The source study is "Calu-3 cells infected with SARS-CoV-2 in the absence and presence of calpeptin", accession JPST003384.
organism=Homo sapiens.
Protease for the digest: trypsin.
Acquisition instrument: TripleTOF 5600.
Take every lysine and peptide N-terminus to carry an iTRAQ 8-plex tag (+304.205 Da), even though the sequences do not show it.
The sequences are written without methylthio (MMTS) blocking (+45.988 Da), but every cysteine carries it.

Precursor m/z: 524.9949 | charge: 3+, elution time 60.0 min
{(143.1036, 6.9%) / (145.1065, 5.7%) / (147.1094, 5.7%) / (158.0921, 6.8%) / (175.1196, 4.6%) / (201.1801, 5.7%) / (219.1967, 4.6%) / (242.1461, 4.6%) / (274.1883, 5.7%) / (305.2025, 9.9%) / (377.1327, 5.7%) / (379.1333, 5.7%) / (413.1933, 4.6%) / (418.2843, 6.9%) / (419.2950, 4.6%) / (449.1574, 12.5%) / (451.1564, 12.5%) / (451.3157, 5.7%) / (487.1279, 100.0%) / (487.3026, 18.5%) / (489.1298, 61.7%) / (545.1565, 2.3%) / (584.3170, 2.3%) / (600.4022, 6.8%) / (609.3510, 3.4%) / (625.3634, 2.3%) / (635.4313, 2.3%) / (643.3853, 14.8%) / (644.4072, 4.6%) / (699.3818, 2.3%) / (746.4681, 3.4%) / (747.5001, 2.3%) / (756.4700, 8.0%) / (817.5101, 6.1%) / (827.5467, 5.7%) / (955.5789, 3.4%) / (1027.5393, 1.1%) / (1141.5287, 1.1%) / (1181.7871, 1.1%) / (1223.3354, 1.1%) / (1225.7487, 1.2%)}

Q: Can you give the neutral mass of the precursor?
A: 1571.963 Da, calculated as (m/z − 1.00728) × 3.

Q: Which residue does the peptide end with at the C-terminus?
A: It is arginine (R).

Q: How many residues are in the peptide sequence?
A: Peptide length = 11 residues.

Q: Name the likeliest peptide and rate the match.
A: ISLQAIQQLVR
Confidence: very strong, 99%
Other possibilities: -

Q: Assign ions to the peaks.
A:
* 158.09 = y1-NH3
* 175.12 = y1
* 274.19 = y2
* 600.40 = b3-H2O
* 643.39 = y5
* 746.47 = b4
* 756.47 = y6
* 817.51 = b5
* 955.58 = y8

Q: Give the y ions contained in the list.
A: y1, y2, y5, y6 and y8.

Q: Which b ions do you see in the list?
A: b4 and b5.